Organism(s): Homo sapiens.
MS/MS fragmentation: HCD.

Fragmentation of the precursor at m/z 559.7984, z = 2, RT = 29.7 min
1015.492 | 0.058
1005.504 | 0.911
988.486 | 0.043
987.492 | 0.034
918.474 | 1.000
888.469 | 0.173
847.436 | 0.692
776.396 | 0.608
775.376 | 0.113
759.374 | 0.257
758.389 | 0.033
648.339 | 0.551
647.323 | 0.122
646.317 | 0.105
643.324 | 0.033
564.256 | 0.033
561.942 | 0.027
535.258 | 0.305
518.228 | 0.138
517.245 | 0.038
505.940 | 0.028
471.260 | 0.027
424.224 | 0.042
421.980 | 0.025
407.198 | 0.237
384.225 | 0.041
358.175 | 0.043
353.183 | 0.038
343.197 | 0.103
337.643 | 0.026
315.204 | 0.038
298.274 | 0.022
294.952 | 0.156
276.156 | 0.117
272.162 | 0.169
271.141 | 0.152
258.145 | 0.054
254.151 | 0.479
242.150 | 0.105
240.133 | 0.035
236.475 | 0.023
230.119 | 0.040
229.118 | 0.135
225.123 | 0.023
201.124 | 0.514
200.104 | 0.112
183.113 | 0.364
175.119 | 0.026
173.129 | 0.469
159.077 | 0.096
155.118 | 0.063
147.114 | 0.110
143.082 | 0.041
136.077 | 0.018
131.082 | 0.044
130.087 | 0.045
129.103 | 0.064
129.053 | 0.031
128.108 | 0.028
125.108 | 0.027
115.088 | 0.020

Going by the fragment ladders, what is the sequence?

Precursor neutral mass is 1117.582 Da (m/z 559.7984, charge state 2+).

Series: y; read from: C-terminus; start: water plus a proton (19.018):
y1 147.114: +128.096 = K
y2 276.156: +129.042 = E
y3 407.198: +131.042 = M
y4 535.258: +128.060 = Q
y5 648.339: +113.081 = L/I
y6 776.396: +128.057 = Q
y7 847.436: +71.040 = A
y8 918.474: +71.038 = A
y9 1005.504: +87.030 = S
Going from the last y ion to the whole peptide (MH+): 113.09 = L/I

b series read N-terminus first; origin at a proton (1.007):
b2 201.124: +200.117 = possibly L/I + S, or T + V
b3 272.162: +71.038 = A
b4 343.197: +71.035 = A
b5 471.260: +128.063 = Q

The peptide assignment is LSAAQLQMEK, for which the calculated mass is 1117.580 Da. The ladders do not distinguish L from I.

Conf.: 99%
Ions assigned:
internal AA-CO 115.088
y1-H2O 129.103
y1-NH3 130.087
internal SA-CO 131.082
internal AA 143.082
y1 147.114
internal SA 159.077
a2 173.129
b2-H2O 183.113
internal AQ 200.104
b2 201.124
internal QL 242.150
b3-H2O 254.151
y2-H2O 258.145
internal AAQ 271.141
b3 272.162
y2 276.156
a4 315.204
b4 343.197
internal SAAQ 358.175
internal AAQL 384.225
y3 407.198
y7^2 424.224
b5 471.260
y4-H2O 517.245
y4-NH3 518.228
y4 535.258
y5 648.339
y6-H2O 758.389
y6-NH3 759.374
y6 776.396
y7 847.436
y8 918.474
y9-H2O 987.492
y9-NH3 988.486
y9 1005.504